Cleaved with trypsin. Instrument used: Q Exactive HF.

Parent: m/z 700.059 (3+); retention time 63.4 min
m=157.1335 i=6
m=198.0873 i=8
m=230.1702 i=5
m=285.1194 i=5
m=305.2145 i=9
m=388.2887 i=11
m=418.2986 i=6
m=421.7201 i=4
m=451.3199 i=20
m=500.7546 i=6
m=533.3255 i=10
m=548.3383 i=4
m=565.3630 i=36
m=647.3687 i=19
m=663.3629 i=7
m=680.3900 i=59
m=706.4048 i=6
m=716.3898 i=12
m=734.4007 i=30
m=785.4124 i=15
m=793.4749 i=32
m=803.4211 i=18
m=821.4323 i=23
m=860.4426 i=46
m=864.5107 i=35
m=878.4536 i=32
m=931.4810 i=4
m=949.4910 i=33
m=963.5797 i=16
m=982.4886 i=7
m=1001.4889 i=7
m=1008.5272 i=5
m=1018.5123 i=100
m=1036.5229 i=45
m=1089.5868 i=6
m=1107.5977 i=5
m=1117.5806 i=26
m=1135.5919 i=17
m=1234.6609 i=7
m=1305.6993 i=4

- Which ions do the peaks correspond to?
  305.2145 = tag ion, 418.2986 = b(1), 451.3199 = y(1), 533.3255 = b(2), 548.3383 = y(2)-NH3, 565.3630 = y(2), 647.3687 = b(3), 663.3629 = y(3)-NH3, 680.3900 = y(3), 706.4048 = a(4), 716.3898 = b(4)-H2O, 734.4007 = b(4), 793.4749 = y(4), 803.4211 = b(5)-H2O, 821.4323 = b(5), 860.4426 = b(6)-H2O, 864.5107 = y(5), 878.4536 = b(6), 931.4810 = b(7)-H2O, 949.4910 = b(7), 963.5797 = y(6), 1008.5272 = a(8), 1018.5123 = b(8)-H2O, 1036.5229 = b(8), 1107.5977 = a(9), 1117.5806 = b(9)-H2O, 1135.5919 = b(9), 1234.6609 = b(10), 1305.6993 = b(11)

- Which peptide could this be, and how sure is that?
  [+304.2071]-LDNSSGASVVAIDNK[+304.2071], probability 99%

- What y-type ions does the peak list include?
  y1, y2, y3, y4, y5 and y6.

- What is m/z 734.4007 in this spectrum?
  Identity of m/z 734.4007: b(4) - the first 4 residues (LDNS), charge 1+.